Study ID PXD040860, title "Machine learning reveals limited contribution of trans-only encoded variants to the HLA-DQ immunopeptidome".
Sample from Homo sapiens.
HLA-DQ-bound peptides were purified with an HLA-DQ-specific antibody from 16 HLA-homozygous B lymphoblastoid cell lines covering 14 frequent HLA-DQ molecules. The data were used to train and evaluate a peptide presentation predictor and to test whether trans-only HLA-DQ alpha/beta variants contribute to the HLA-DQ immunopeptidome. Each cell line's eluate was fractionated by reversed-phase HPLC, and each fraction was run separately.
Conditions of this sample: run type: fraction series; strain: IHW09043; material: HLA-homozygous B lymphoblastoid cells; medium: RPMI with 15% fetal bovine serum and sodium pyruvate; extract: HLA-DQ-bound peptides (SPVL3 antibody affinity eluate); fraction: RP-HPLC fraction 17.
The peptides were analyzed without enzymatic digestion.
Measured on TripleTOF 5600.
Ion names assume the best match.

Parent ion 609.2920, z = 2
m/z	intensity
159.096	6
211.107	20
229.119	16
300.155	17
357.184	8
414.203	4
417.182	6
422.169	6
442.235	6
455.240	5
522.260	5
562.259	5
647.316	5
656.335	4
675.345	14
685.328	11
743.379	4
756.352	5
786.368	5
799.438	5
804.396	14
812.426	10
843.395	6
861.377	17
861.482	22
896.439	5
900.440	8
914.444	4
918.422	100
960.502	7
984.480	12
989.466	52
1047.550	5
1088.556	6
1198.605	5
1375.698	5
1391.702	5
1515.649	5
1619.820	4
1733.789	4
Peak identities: 562.259 y6; 675.345 y7; 804.396 y8; 861.377 y9; 918.422 y10; 989.466 y11; 1088.556 y12; 229.119 b2; 300.155 b3; 357.184 b4; 414.203 b5; 656.335 b7; 812.426 b8; 984.480 b10; 786.368 y8-H2O; 843.395 y9-H2O; 900.440 y10-H2O; 211.107 b2-H2O
Proposed sequence: [+42.0106]-SVAGGEIRGDTGG - 0.99
Modified residues: acetylation on the N-terminus
Formula: C48H80N16O21
Calculated mass: 1216.5684 Da
Error: +0.9 ppm
Bonds covered: 9 of 12
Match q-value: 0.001
Species: Homo sapiens
Measured neutral mass: 1216.569 Da
Order taken from the database: G9-D10, T11-G13